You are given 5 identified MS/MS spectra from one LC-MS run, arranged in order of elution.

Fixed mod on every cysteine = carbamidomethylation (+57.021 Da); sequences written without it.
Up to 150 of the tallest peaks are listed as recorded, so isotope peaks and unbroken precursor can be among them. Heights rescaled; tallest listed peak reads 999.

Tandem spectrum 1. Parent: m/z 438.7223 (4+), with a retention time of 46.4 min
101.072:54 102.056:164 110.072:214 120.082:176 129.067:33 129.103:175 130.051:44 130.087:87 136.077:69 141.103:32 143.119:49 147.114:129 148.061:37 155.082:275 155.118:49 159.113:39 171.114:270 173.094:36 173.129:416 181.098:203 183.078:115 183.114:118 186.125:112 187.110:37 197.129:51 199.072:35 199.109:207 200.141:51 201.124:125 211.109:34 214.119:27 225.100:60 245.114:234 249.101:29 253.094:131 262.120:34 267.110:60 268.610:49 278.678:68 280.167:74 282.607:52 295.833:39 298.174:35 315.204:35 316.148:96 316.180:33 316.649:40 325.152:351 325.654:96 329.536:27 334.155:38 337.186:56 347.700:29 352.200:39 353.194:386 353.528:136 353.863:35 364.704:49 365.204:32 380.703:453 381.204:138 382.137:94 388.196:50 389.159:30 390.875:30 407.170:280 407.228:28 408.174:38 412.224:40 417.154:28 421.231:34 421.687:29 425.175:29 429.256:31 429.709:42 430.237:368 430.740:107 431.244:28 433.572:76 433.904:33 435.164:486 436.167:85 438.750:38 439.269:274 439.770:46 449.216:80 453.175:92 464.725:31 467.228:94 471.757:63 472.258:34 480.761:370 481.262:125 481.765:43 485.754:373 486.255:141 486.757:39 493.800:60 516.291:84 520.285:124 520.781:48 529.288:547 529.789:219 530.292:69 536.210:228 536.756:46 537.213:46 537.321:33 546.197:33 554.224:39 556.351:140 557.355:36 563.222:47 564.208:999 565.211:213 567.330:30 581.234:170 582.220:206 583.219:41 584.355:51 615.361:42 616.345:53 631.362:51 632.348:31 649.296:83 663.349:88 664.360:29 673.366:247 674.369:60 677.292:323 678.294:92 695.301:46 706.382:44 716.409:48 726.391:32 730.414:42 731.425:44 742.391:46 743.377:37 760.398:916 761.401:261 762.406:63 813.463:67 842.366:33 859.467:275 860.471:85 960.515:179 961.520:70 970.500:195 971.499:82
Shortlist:
#1 EADHEIPTVSGSRKPE (0.99)
Matched intensity: 63%; Source protein: Sodium- and chloride-dependent neutral and basic amino acid transporter B(0+) (SLC6A14, Q9UN76)
Matched peaks:
ion	m/z
a1	102.056
imm H	110.072
y1-H2O	130.051
y1	148.061
int(PT-CO)	171.114
a2	173.094
int(TV-CO)	173.129
int(PT-H2O)	181.098
b2-H2O	183.078
int(TV-H2O)	183.114
y3++	187.110
int(PT)	199.109
int(TV)	201.124
int(DH-CO)	225.100
y2	245.114
int(HE-H2O)	249.101
int(DH)	253.094
int(HE)	267.110
b5-H2O++	282.607
y6++	337.186
y10+++	353.194
y10+++ 13C	353.528
y10+++ 13C2	353.863
y7++	380.703
y7++ 13C	381.204
int(DHE)	382.137
int(SGSR)	388.196
y8-H2O++	421.231
int(GSRK)	429.256
y8++	430.237
y8++ 13C	430.740
y8++ 13C2	431.244
b4-H2O	435.164
b4-H2O 13C	436.167
b4	453.175
y9-H2O++	471.757
y9-H2O++ 13C	472.258
y9++	480.761
y9++ 13C	481.262
y9++ 13C2	481.765
y10-H2O++	520.285
y10++	529.288
y10++ 13C	529.789
y10++ 13C2	530.292
a5	554.224
b5-H2O	564.208
b5-H2O 13C	565.211
b5	582.220
b5 13C	583.219
y5	616.345
y6	673.366
y6 13C	674.369
b6-H2O	677.292
b6-H2O 13C	678.294
b6	695.301
y7-H2O	742.391
y7-NH3	743.377
y7	760.398
y7 13C	761.401
y7 13C2	762.406
y8	859.467
y8 13C	860.471
y9	960.515
y9 13C	961.520

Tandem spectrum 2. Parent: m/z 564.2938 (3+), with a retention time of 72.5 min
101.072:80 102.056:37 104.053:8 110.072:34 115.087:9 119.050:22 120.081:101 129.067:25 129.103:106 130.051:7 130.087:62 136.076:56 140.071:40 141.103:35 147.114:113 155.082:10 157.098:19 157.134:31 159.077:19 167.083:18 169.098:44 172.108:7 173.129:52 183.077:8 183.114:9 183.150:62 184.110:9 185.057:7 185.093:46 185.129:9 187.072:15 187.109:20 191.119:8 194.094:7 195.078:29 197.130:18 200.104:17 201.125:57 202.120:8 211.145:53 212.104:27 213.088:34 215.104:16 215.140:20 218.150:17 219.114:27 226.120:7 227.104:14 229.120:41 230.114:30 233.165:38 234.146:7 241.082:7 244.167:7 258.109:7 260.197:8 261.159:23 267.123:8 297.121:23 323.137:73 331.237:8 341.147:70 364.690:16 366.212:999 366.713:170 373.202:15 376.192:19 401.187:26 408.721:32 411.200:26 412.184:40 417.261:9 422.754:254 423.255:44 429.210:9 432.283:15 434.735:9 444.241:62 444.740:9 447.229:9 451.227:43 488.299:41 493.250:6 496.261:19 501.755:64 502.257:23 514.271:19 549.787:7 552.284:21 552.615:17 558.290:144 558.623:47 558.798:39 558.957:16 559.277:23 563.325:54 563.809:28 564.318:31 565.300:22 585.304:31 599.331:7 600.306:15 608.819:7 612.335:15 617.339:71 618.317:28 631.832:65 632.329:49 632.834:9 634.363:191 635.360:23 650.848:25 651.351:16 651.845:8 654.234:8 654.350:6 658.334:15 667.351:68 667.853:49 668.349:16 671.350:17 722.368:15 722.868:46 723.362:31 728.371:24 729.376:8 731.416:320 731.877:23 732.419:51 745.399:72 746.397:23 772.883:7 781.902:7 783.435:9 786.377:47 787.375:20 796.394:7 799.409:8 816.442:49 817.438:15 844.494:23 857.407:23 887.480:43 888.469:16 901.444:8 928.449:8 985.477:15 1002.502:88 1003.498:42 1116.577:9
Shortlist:
#1 QTQAFIDAAQEARNK (0.99)
Matched intensity: 36%; Source protein: Glucosidase 2 subunit beta (PRKCSH, P14314)
Matched peaks:
ion	m/z
a1	101.072
imm E	102.056
imm F	120.081
y1-H2O	129.103
y1-NH3	130.087
y1	147.114
a2	202.120
b2-H2O	212.104
b2-NH3	213.088
b2	230.114
int(DAA)	258.109
y2	261.159
b3-NH3	341.147
y6-NH3++	364.690
y6++	373.202
int(FID)	376.192
y7++	408.721
b4-H2O	411.200
b4-NH3	412.184
y3	417.261
b4	429.210
y8++	444.241
y8++ 13C	444.740
int(AFID)	447.229
y4	488.299
y9-NH3++	493.250
y9++	501.755
y9++ 13C	502.257
y10-NH3++	549.787
y10++	558.290
y5-H2O	599.331
y5-NH3	600.306
y5	617.339
y11++	631.832
y11++ 13C	632.329
y11++ 13C2	632.834
y12-H2O++	658.334
y12++	667.351
y12++ 13C	667.853
y12++ 13C2	668.349
b6-H2O	671.350
y13-H2O++	722.368
y13-NH3++	722.868
y6-NH3	728.371
y6-NH3 13C	729.376
y6	745.399
y6 13C	746.397
b14++	772.883
y14++	781.902
b7-H2O	786.377
b7-H2O 13C	787.375
y7-NH3	799.409
y7	816.442
y7 13C	817.438
b8-H2O	857.407
y8	887.480
b9-H2O	928.449
y9-NH3	985.477
y9	1002.502
y9 13C	1003.498

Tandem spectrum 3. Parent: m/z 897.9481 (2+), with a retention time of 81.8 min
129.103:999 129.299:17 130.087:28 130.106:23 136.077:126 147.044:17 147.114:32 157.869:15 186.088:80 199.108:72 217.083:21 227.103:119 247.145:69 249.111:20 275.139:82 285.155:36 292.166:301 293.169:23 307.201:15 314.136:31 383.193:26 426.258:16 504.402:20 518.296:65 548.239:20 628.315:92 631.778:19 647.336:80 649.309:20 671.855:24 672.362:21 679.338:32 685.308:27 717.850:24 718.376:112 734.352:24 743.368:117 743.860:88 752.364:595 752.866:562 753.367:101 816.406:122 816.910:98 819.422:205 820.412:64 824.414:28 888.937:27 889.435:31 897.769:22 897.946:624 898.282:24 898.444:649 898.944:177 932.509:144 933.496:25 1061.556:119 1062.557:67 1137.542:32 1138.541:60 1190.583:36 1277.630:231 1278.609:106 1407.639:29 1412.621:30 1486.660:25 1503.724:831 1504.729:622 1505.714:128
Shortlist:
#1 YKPESEELTAERITE (0.99)
Matched intensity: 75%; Source protein: Protein disulfide-isomerase (P4HB, P07237)
Matched peaks:
ion	m/z
imm Y	136.077
int(PE-CO)	199.108
int(ES)	217.083
int(PE)	227.103
y2	249.111
b2-NH3	275.139
b2	292.166
b2 13C	293.169
int(PES)	314.136
y4	518.296
y5	647.336
int(PESEEL)	685.308
y6	718.376
y13-H2O++	743.368
y13-NH3++	743.860
y13++	752.364
y13++ 13C	752.866
y13++ 13C2	753.367
y14++	816.406
y14++ 13C	816.910
y7	819.422
b14++	824.414
parent-H2O++	888.937
parent-H2O++ 13C	889.435
parent++	897.946
parent++ 13C	898.444
parent++ 13C2	898.944
y8	932.509
y9	1061.556
y9 13C	1062.557
y10	1190.583
y11	1277.630
y13	1503.724
y13 13C	1504.729

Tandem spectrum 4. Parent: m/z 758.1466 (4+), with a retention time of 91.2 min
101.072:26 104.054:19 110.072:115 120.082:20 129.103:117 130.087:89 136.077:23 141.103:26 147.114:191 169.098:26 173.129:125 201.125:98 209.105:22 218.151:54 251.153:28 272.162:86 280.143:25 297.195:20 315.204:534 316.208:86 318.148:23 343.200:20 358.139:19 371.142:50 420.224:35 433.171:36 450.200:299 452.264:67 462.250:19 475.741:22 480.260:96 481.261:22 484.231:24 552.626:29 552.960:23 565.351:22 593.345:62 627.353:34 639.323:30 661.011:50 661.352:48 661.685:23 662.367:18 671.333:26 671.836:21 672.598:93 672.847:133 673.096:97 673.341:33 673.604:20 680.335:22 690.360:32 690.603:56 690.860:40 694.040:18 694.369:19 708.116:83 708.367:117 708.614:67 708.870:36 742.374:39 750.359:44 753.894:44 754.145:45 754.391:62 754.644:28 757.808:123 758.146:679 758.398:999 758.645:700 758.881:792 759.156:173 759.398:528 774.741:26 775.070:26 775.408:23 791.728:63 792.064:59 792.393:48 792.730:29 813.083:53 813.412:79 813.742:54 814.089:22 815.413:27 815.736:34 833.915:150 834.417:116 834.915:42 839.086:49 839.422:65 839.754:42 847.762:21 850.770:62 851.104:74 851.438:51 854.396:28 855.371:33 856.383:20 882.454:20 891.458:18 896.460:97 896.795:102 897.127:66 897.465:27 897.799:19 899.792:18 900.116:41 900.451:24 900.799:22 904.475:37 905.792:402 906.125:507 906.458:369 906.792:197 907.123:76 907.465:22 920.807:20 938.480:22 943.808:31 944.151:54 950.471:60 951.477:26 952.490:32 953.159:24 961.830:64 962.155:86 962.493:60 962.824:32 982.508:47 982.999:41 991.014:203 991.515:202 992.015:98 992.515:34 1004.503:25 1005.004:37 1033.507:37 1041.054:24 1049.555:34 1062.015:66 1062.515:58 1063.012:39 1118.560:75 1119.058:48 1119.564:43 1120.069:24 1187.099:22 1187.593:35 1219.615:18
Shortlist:
#1 SIAAHLDNQVPVESPRAISRTNENDPAK (0.99)
Matched intensity: 61%; Source protein: Small ribosomal subunit protein mS29 (DAP3, P51398)
Matched peaks:
ion	m/z
imm Q	101.072
imm H	110.072
y1-H2O	129.103
y1-NH3	130.087
int(PA-CO)	141.103
y1	147.114
int(PA)	169.098
a2	173.129
b2	201.125
int(AH)	209.105
y2	218.151
int(HL)	251.153
b3	272.162
int(AAH)	280.143
y3-H2O	297.195
y3	315.204
y3 13C	316.208
b4	343.200
int(DNQ)	358.139
a5	452.264
b5-H2O	462.250
b9++	475.741
b5	480.260
b5 13C	481.261
y15+++	552.626
y15+++ 13C	552.960
a6	565.351
b6	593.345
y18+++	661.011
b7-H2O	690.360
y19+++	694.040
y19+++ 13C	694.369
y26++++	708.116
b7	708.367
parent-NH3++++	753.894
parent-NH3++++ 13C	754.145
parent-NH3++++ 13C2	754.391
parent-NH3++++ 13C3	754.644
parent++++	758.146
parent++++ 13C	758.398
parent++++ 13C2	758.645
y21+++	774.741
y21+++ 13C	775.070
y21+++ 13C2	775.408
y22+++	813.083
y22+++ 13C	813.412
y22+++ 13C2	813.742
y23+++	850.770
y23+++ 13C	851.104
y23+++ 13C2	851.438
y24+++	896.460
y24+++ 13C	896.795
y24+++ 13C2	897.127
y24+++ 13C3	897.465
b25+++	905.792
b25+++ 13C	906.125
b25+++ 13C2	906.458
b25+++ 13C3	906.792
y26+++	943.808
b9	950.471
b9 13C	951.477
b27+++	961.830
y18-NH3++	982.508
y18++	991.014
y18++ 13C	991.515
y18++ 13C2	992.015
y18++ 13C3	992.515
b10	1049.555

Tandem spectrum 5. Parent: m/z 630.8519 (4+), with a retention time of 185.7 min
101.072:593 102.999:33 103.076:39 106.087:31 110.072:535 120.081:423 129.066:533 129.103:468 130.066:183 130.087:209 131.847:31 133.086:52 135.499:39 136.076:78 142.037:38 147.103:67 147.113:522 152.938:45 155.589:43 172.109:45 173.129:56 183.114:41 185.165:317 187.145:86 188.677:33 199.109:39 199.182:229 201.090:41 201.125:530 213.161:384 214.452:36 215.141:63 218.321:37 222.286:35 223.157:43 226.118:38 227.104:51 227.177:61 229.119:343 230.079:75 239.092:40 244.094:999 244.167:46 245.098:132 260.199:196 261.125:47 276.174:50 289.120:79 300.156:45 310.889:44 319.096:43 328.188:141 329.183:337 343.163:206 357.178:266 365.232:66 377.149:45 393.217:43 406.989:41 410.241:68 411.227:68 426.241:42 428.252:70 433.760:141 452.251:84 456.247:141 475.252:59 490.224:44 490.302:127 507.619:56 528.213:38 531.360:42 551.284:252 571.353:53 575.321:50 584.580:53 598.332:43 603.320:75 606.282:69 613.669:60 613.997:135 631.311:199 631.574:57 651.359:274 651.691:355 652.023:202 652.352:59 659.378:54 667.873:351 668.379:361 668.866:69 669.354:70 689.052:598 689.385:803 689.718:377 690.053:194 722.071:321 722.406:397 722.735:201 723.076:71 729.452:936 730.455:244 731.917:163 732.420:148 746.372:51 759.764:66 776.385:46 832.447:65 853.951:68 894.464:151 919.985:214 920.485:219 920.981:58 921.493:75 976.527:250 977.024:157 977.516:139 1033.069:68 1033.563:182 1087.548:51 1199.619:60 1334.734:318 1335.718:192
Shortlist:
#1 GADLVLLDNFKPEELHPTATVLK (0.99)
Matched intensity: 80%; Source protein: Nicotinate-nucleotide pyrophosphorylase [carboxylating] (QPRT, Q15274)
Matched peaks:
ion	m/z
a2	101.072
imm H	110.072
imm F	120.081
b2	129.066
y1-H2O	129.103
y1-NH3	130.087
y1	147.113
int(TV-CO)	173.129
int(TV-H2O)	183.114
int(LV-CO)	185.165
int(PT)	199.109
int(LL-CO)	199.182
int(TV)	201.125
int(LV)	213.161
int(PE)	227.104
int(LL)	227.177
int(DL)	229.119
int(DN)	230.079
b3	244.094
b3 13C	245.098
y2	260.199
int(FK)	276.174
int(ADL)	300.156
int(DLV)	328.188
a4	329.183
int(LDN)	343.163
b4	357.178
y7++	365.232
int(DNF)	377.149
a5	428.252
y8++	433.760
b5	456.247
y9++	490.302
y5	531.360
y15+++	575.321
y16+++	613.669
y17+++	651.359
y17+++ 13C	651.691
y17+++ 13C2	652.023
y12++	667.873
y12++ 13C	668.379
y18+++	689.052
y18+++ 13C	689.385
y18+++ 13C2	689.718
y18+++ 13C3	690.053
y19+++	722.071
y19+++ 13C	722.406
y19+++ 13C2	722.735
y19+++ 13C3	723.076
y7	729.452
y7 13C	730.455
y13++	731.917
y13++ 13C	732.420
y20+++	759.764
y15-NH3++	853.951
b9-NH3	894.464
y16++	919.985
y16++ 13C	920.485
y16++ 13C2	920.981
y17++	976.527
y17++ 13C	977.024
y18++	1033.069
y12	1334.734

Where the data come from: The biological material was derived from Homo sapiens. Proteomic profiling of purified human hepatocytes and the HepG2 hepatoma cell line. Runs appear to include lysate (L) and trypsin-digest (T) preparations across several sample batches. Recorded for this sample: method: Q Exactive, LC-MS/MS. Note that fragmentation was by HCD.